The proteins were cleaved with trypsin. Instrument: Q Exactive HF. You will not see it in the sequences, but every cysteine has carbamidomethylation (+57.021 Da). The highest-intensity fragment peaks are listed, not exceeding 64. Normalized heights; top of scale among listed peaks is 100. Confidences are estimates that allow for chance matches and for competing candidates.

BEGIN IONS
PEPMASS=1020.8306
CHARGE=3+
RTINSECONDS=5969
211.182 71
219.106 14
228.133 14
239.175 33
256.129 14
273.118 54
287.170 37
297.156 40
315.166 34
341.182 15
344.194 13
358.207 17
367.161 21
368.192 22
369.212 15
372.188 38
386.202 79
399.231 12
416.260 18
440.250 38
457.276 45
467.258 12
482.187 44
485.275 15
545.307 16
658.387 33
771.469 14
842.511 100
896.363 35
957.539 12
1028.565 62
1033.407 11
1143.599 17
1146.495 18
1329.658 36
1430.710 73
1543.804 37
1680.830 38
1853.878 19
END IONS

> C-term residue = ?
Residue: arginine (R).

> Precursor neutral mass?
3059.470 Da, calculated as (m/z − 1.00728) × 3.

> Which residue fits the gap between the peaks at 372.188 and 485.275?
The two peaks differ by 113.087; this matches leucine or isoleucine (L/I), residue mass 113.084.

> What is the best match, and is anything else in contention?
{"AVSGGLPGPDDEIGDHLTGEDADALIEQIR": "99%"}

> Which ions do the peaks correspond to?
228.13: int GGL | 287.17: a4 | 297.16: b4-H2O | 315.17: b4 | 344.19: a5 | 367.16: int PGPD | 372.19: b5 | 399.23: y3-NH3 | 416.26: y3 | 457.28: a6 | 467.26: b6-H2O | 482.19: int PGPDD | 485.28: b6 | 545.31: y4 | 658.39: y5 | 771.47: y6 | 842.51: y7 | 957.54: y8 | 1028.57: y9 | 1143.60: y10 | 1329.66: y12 | 1430.71: y13 | 1543.80: y14 | 1680.83: y15

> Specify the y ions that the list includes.
y3, y4, y5, y6, y7, y8, y9, y10, y12, y13, y14 and y15.